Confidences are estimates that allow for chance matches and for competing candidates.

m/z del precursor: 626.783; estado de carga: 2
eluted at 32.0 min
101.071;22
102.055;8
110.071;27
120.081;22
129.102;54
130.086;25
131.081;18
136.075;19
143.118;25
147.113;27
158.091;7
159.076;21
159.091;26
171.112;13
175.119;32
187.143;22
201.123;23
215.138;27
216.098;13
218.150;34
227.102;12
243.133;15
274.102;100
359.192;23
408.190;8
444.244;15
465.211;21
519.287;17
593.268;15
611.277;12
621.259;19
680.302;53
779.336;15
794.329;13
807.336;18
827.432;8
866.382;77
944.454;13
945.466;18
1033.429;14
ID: TGDIWSQGC(cam)TK
Posterior probability: 99%
Mods: carbamidomethylation on C9 | Formula: C52H81N15O19S | Theoretical neutral mass: 1251.5554 Da | Explained intensity: 50% | Bonds covered: 8 of 10
Explained peaks: Q immonium = 101.071; y_1-H2O+ = 129.102; y_1-NH3+ = 130.086; a_2+ = 131.081; y_1+ = 147.113; b_2+ = 159.076; W immonium = 159.091; int. SQ = 216.098; b_3+ = 274.102; y_3+ = 408.190; y_4+ = 465.211; y_5+ = 593.268; y_6+ = 680.302; y_7+ = 866.382

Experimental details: Enzymatic digestion was performed using trypsin. Spectra were acquired by HCD fragmentation; the instrument was Q Exactive.